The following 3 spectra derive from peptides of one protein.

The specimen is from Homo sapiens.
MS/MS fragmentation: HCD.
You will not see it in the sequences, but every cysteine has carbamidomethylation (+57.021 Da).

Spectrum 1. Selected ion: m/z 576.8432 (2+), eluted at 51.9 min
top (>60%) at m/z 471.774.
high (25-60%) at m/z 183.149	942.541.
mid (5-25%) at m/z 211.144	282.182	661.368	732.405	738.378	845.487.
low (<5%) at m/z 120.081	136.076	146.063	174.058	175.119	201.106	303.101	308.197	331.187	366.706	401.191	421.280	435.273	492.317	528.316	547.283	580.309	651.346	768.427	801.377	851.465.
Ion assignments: [(120.081, "imm(F)"), (175.119, "y1"), (183.149, "a2"), (211.144, "b2"), (282.182, "PLA internal"), (308.197, "b3"), (331.187, "y5²⁺"), (366.706, "y6²⁺"), (421.280, "b4"), (435.273, "y3"), (471.774, "y8²⁺"), (492.317, "b5"), (528.316, "y9²⁺"), (547.283, "y4-NH3"), (661.368, "y5"), (732.405, "y6"), (845.487, "y7"), (942.541, "y8")]
Call: PLPLAPEFIR 0.99

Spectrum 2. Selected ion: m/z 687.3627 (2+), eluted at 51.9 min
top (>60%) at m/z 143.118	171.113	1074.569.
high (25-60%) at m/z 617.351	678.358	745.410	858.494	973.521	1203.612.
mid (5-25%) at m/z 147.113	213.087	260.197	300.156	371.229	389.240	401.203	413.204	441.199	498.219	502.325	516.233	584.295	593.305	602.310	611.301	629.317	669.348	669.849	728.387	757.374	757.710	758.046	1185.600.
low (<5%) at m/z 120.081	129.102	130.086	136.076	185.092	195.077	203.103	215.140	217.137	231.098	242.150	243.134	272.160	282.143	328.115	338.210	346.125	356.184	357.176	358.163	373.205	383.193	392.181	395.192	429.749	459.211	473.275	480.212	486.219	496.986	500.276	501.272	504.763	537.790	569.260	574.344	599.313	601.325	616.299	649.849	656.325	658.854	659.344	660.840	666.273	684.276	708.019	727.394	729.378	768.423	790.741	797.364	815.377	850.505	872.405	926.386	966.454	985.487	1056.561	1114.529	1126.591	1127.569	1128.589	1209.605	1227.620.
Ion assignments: [(129.102, "y1-H2O"), (130.086, "y1-NH3"), (143.118, "a2"), (147.113, "y1"), (171.113, "b2"), (203.103, "ET-CO internal"), (213.087, "ET-H2O internal"), (215.140, "LE-CO internal"), (231.098, "ET internal"), (242.150, "LQ internal"), (243.134, "LE internal"), (260.197, "y2"), (272.160, "a3"), (282.143, "b3-H2O"), (300.156, "b3"), (328.115, "ETD-H2O internal"), (346.125, "ETD internal"), (357.176, "DLQ internal"), (358.163, "DLE internal"), (371.229, "y3-H2O"), (373.205, "y6²⁺"), (383.193, "b4-H2O"), (389.240, "y3"), (401.203, "b4"), (429.749, "y7²⁺"), (459.211, "LETD internal"), (486.219, "QDLE internal"), (498.219, "b5-H2O"), (502.325, "y4"), (516.233, "b5"), (537.790, "y9²⁺"), (593.305, "y10-H2O²⁺"), (601.325, "a6"), (602.310, "y10²⁺"), (611.301, "b6-H2O"), (617.351, "y5"), (629.317, "b6"), (649.849, "y11-H2O²⁺"), (658.854, "y11²⁺"), (678.358, "p-H2O²⁺"), (727.394, "y6-H2O"), (728.387, "y6-NH3"), (729.378, "a7"), (745.410, "y6"), (757.374, "b7"), (858.494, "y7"), (872.405, "b8"), (973.521, "y8"), (985.487, "b9"), (1056.561, "y9-H2O"), (1074.569, "y9"), (1114.529, "b10"), (1185.600, "y10-H2O"), (1203.612, "y10"), (1209.605, "b11-H2O"), (1227.620, "b11")]
Call: GLETDLQDLELK 0.99

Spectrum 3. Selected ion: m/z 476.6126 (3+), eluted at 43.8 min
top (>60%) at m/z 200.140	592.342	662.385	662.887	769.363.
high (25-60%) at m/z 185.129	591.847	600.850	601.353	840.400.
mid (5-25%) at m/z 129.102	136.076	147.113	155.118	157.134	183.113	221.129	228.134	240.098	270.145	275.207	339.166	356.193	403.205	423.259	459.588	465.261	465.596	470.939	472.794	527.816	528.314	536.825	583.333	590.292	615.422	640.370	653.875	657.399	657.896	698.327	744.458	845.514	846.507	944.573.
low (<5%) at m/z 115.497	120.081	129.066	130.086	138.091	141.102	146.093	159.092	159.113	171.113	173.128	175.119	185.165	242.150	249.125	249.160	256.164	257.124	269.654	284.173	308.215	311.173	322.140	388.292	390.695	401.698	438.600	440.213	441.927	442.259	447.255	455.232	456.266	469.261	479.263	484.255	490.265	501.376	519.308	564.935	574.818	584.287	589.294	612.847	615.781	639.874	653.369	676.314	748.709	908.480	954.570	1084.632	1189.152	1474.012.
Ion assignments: [(129.102, "y1-H2O"), (130.086, "y1-NH3"), (147.113, "y1"), (200.140, "a2"), (228.134, "b2"), (242.150, "LQ internal"), (257.124, "QQ internal"), (275.207, "y2"), (308.215, "y5²⁺"), (339.166, "b3-NH3"), (356.193, "b3"), (388.292, "y3"), (423.259, "y7²⁺"), (438.600, "y11³⁺"), (470.939, "p-NH3³⁺"), (472.794, "y8²⁺"), (484.255, "b4"), (501.376, "y4"), (527.816, "y9-H2O²⁺"), (528.314, "y9-NH3²⁺"), (536.825, "y9²⁺"), (591.847, "y10-H2O²⁺"), (592.342, "y10-NH3²⁺"), (600.850, "y10²⁺"), (601.353, "y10²⁺ isotope"), (615.422, "y5"), (657.399, "y11²⁺"), (657.896, "y11²⁺ isotope"), (744.458, "y6"), (845.514, "y7"), (944.573, "y8")]
Call: NLQQVTENLIKK 0.99

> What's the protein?
BMP/retinoic acid-inducible neural-specific protein 2 (BRINP2, Q9C0B6).

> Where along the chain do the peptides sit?
PLPLAPEFIR (111-120), NLQQVTENLIKK (130-141), GLETDLQDLELK (504-515).

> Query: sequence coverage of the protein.
34 out of 783 residues (4%).